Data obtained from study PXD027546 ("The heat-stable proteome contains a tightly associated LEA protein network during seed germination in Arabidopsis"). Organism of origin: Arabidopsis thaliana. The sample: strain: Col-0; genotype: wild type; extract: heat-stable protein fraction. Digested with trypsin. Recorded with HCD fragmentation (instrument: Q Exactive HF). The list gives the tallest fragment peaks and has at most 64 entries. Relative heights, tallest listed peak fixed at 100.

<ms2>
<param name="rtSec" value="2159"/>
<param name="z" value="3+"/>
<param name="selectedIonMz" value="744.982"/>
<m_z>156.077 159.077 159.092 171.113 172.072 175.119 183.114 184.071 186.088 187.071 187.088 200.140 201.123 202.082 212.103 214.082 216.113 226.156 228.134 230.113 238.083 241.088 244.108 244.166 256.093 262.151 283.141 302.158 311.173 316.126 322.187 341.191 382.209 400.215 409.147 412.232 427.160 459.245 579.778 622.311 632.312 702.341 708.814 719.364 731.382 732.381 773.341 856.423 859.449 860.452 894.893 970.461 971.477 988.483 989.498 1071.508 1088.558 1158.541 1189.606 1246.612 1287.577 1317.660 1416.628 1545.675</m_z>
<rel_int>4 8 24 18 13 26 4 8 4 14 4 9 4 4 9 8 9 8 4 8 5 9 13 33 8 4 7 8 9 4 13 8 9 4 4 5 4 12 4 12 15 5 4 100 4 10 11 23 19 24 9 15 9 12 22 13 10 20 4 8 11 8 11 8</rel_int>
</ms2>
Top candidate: GGGSGEGWEEESTNHPYHFR
ID confidence: very high
Elemental formula: C96H129N29O34
Observed mass: 2231.924 Da
Specificity: one end was not made by the enzyme
Peak identities: 719.364 (y_5), 175.119 (y_1), 159.092 (imm(W)), 856.423 (y_6), 1158.541 (y_9), 970.461 (y_7), 187.071 (int(GE)), 322.187 (y_2), 1071.508 (y_8), 244.108 (int(GW)), 172.072 (b_3), 622.311 (y_4), 459.245 (y_3), 1416.628 (y_11), 773.341 (y_12^2+), 1287.577 (y_10), 894.893 (y_14^2+), 216.113 (int(GW-28)), 159.077 (int(GE-28)), 184.071 (int(GGS-18)), 1545.675 (y_12), 702.341 (y_5-17), 316.126 (b_5), 579.778 (y_9^2+), 708.814 (y_11^2+), 202.082 (int(GGS)), 427.160 (b_6-18)